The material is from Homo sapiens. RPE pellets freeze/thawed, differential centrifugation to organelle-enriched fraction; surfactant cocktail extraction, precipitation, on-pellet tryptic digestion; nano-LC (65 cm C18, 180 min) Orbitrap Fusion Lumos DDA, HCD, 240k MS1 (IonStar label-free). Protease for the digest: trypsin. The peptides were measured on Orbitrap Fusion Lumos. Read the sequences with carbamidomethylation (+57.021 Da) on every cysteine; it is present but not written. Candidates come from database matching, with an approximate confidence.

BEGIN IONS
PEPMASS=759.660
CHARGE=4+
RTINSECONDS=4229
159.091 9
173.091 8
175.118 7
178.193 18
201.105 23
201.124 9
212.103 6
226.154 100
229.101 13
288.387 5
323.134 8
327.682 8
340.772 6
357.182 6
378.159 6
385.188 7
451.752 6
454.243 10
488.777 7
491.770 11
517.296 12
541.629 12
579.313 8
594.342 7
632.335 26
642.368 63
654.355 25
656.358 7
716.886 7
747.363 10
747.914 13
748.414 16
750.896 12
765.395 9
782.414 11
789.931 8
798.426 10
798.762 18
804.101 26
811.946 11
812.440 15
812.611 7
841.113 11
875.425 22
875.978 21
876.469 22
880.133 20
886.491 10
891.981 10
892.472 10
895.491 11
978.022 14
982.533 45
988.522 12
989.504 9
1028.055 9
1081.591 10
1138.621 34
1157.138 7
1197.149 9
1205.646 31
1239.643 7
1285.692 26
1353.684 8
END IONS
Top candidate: TAPKPMPPRPPLPNQQFGVSLQHLQEK, 0.99
Calculated mass: 3034.6175 Da
Backbone bonds with an ion: 16 of 26
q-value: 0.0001
Source protein: Rho GTPase-activating protein 1 (ARHGAP1, Q07960)
Observed mass: 3034.611 Da
Peptide ends: one end was not made by the enzyme
Stretches of unproven order: T1-A2, P3-K4, P5-M6, P8-R9, P10-L12, P13-N14, L24-K27
Labelled peaks: 517.296 [y4] | 654.355 [y5] | 327.682 [y5²⁺] | 782.414 [y6] | 895.491 [y7] | 982.533 [y8] | 491.770 [y8²⁺] | 1081.591 [y9] | 1138.621 [y10] | 1285.692 [y11] | 1157.138 [y20²⁺] | 1205.646 [y21²⁺] | 804.101 [y21³⁺] | 880.133 [y23³⁺] | 173.091 [b2] | 488.777 [b9²⁺] | 642.368 [b12²⁺] | 747.914 [b14²⁺] | 811.946 [b15²⁺] | 541.629 [b15³⁺] | 875.978 [b16²⁺] | 978.022 [b18²⁺] | 765.395 [y6-NH3] | 1197.149 [y21-NH3²⁺] | 201.105 [PM-CO internal] | 201.124 [SL internal] | 212.103 [PN internal] | 226.154 [PK internal] | 229.101 [PM internal] | 748.414 [b14²⁺ isotope] | 812.440 [b15²⁺ isotope]